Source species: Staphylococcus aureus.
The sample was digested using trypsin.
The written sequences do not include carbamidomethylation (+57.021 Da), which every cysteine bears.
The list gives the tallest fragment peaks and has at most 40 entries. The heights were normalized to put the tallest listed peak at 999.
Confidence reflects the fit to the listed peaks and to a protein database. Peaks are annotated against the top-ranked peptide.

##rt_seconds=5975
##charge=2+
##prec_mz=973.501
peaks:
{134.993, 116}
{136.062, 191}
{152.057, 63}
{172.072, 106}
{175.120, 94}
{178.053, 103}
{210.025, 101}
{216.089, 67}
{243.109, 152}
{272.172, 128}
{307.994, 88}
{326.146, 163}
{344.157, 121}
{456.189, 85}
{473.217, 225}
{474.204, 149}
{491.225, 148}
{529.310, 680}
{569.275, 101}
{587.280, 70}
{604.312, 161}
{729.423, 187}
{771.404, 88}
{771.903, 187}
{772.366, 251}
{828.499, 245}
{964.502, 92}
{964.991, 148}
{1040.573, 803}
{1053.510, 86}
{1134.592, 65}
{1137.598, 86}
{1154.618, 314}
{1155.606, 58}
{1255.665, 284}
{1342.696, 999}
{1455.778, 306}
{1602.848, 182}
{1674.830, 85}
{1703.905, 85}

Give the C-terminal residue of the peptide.
Arginine, R.

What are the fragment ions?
{"172.072": "b(2)", "175.120": "y(1)", "243.109": "b(3)", "326.146": "b(4)-H2O", "344.157": "b(4)", "473.217": "b(5)-H2O", "474.204": "b(5)-NH3", "491.225": "b(5)", "529.310": "y(4)", "587.280": "b(6)-NH3", "604.312": "b(6)", "729.423": "y(6)", "828.499": "y(7)", "964.502": "prec-H2O++", "964.991": "prec-NH3++", "1040.573": "y(9)", "1137.598": "y(10)-NH3", "1154.618": "y(10)", "1255.665": "y(11)", "1342.696": "y(12)", "1455.778": "y(13)", "1602.848": "y(14)", "1703.905": "y(15)"}

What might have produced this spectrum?
NGATFISTNPDVSIPKER
Est. probability: 0.99